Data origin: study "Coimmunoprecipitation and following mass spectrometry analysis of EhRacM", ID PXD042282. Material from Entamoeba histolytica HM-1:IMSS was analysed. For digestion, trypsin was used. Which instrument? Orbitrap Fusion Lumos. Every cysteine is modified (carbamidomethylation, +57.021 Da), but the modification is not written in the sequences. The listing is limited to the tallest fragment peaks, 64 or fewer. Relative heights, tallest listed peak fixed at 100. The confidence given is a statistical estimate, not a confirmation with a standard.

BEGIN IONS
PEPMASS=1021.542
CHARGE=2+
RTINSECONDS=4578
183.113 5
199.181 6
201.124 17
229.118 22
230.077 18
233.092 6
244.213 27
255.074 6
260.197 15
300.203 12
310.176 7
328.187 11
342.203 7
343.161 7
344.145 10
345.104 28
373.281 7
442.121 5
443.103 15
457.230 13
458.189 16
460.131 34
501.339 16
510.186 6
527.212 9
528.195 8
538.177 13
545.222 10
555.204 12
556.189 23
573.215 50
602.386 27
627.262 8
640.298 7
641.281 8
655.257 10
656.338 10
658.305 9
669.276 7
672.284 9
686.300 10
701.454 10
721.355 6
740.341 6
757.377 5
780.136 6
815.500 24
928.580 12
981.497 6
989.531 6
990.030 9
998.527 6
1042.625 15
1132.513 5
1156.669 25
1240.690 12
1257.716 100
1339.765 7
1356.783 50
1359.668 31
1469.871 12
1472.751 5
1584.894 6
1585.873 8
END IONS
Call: IDNDDLVTNNLNVTQILK
Confidence: secure, 99%
Theoretical neutral mass: 2041.0691 Da
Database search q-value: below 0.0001
Source protein: Nuclear condensin complex subunit 3 C-terminal domain-containing protein (EHI_062830, C4M1Q7)
Protein positions: 83-100
Observed mass: 2041.069 Da
Fragment matches: 201.124 a2; 229.118 b2; 230.077 internal-DN; 260.197 y2; 328.187 internal-DLV; 343.161 b3; 344.145 internal-DDL; 345.104 internal-DND; 373.281 y3; 458.189 b4; 460.131 internal-DNDD; 501.339 y4; 545.222 a5; 555.204 b5-18; 556.189 b5-17; 573.215 b5; 602.386 y5; 658.305 a6; 669.276 b6-17; 686.300 b6; 701.454 y6; 815.500 y7; 928.580 y8; 1042.625 y9; 1156.669 y10; 1240.690 y11-17; 1257.716 y11; 1339.765 y12-17; 1356.783 y12; 1469.871 y13; 1584.894 y14